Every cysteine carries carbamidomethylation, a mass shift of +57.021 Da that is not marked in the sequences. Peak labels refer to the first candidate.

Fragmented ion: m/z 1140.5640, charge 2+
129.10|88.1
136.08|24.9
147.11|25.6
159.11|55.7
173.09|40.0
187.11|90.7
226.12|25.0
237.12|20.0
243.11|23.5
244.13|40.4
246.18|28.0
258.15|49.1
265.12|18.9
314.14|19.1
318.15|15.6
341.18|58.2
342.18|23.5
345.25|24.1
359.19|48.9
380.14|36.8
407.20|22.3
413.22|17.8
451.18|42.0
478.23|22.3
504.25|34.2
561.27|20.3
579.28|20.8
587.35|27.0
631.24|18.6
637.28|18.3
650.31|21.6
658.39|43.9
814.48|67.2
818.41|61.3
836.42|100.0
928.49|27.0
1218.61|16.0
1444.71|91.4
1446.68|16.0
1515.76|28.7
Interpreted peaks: 147.11 is y1; 246.18 is y2; 345.25 is y3; 587.35 is y5; 658.39 is y6; 814.48 is y8; 1218.61 is y12; 1444.71 is y14; 1515.76 is y15; 187.11 is b2; 258.15 is b3; 359.19 is b4; 637.28 is b6; 836.42 is b8; 129.10 is y1-H2O; 341.18 is b4-H2O; 504.25 is b5-H2O; 818.41 is b8-H2O; 159.11 is a2; 173.09 is internal AT; 237.12 is internal TY-CO; 243.11 is internal NQ; 244.13 is internal DK; 265.12 is internal TY; 314.14 is internal ANQ; 342.18 is internal NQV; 380.14 is internal TYD; 407.20 is internal YDK; 413.22 is internal VANQ; 451.18 is internal ATYD; 478.23 is internal YDKA; 631.24 is internal PEMSAD; 136.08 is Y immonium
Matches:
- SVATYDKAPEMSADGVANQVVK | 99%
Error: +1.4 ppm
Backbone bonds with an ion: 13 of 21
Observed mass: 2279.113 Da
Residues whose order the peaks leave open: S1-V2, Y5-D6, P9-E10, M11-D14, G15-V16, N18-Q19

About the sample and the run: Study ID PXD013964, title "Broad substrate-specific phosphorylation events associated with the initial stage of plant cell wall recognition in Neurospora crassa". Sample origin: Neurospora crassa. Sample conditions: strain: FGSC 2489; genotype: wild type; medium: Vogel's salts, pre-grown on 2% sucrose; treatment: cellobiose; dose: 0.5%; time: 2 minute. Proteins were proteolysed with trypsin. Instrument for these spectra: Q Exactive.